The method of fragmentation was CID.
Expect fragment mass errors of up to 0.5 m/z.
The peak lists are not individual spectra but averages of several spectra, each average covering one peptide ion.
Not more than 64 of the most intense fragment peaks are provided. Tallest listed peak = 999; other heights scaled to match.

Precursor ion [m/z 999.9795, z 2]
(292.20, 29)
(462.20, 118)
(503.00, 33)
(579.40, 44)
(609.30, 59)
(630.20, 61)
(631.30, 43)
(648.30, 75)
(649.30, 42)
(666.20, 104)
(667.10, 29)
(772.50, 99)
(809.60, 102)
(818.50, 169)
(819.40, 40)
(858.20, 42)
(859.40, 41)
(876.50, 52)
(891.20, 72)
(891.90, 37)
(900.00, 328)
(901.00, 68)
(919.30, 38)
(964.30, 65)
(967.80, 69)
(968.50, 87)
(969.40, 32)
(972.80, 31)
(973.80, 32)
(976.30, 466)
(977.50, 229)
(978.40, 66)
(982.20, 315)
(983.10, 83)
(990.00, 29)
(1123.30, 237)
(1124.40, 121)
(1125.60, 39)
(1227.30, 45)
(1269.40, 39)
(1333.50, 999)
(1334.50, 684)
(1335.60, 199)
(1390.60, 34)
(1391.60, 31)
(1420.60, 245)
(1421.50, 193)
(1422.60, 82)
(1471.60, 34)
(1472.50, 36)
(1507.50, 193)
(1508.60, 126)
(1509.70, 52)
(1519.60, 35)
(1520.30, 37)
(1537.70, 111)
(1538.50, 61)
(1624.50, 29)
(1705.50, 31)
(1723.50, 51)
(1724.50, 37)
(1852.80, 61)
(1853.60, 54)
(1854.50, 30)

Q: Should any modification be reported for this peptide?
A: Reportable modification: yes; oxidation on M11.

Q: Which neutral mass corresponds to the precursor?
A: Evaluating 2 × (m/z − 1.00728) gives 1997.944 Da.

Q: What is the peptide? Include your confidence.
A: SLYQSSPLFGM(+15.99)YFSVEK
Confidence: 99%

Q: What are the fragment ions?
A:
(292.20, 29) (none)
(462.20, 118) (y4)
(503.00, 33) (none)
(579.40, 44) (b5)
(609.30, 59) (y5)
(630.20, 61) (none)
(631.30, 43) (none)
(648.30, 75) (b6-H2O)
(649.30, 42) (none)
(666.20, 104) (b6)
(667.10, 29) (b6 isotope)
(772.50, 99) (y6)
(809.60, 102) (y14-H2O^2)
(818.50, 169) (y14^2)
(819.40, 40) (none)
(858.20, 42) (b8-H2O)
(859.40, 41) (none)
(876.50, 52) (b8)
(891.20, 72) (none)
(891.90, 37) (none)
(900.00, 328) (y15^2)
(901.00, 68) (none)
(919.30, 38) (y7)
(964.30, 65) (none)
(967.80, 69) (none)
(968.50, 87) (none)
(969.40, 32) (none)
(972.80, 31) (none)
(973.80, 32) (none)
(976.30, 466) (y8)
(977.50, 229) (none)
(978.40, 66) (none)
(982.20, 315) (none)
(983.10, 83) (none)
(990.00, 29) (none)
(1123.30, 237) (y9)
(1124.40, 121) (y9 isotope)
(1125.60, 39) (none)
(1227.30, 45) (b11)
(1269.40, 39) (none)
(1333.50, 999) (y11)
(1334.50, 684) (y11 isotope)
(1335.60, 199) (none)
(1390.60, 34) (b12)
(1391.60, 31) (b12 isotope)
(1420.60, 245) (y12)
(1421.50, 193) (y12 isotope)
(1422.60, 82) (none)
(1471.60, 34) (none)
(1472.50, 36) (none)
(1507.50, 193) (y13)
(1508.60, 126) (y13 isotope)
(1509.70, 52) (none)
(1519.60, 35) (b13-H2O)
(1520.30, 37) (none)
(1537.70, 111) (b13)
(1538.50, 61) (b13 isotope)
(1624.50, 29) (b14)
(1705.50, 31) (none)
(1723.50, 51) (none)
(1724.50, 37) (none)
(1852.80, 61) (b16)
(1853.60, 54) (none)
(1854.50, 30) (none)

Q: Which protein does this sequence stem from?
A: Mitochondrial amidoxime reducing component 2 (Mtarc2, O88994), residues 307 to 323.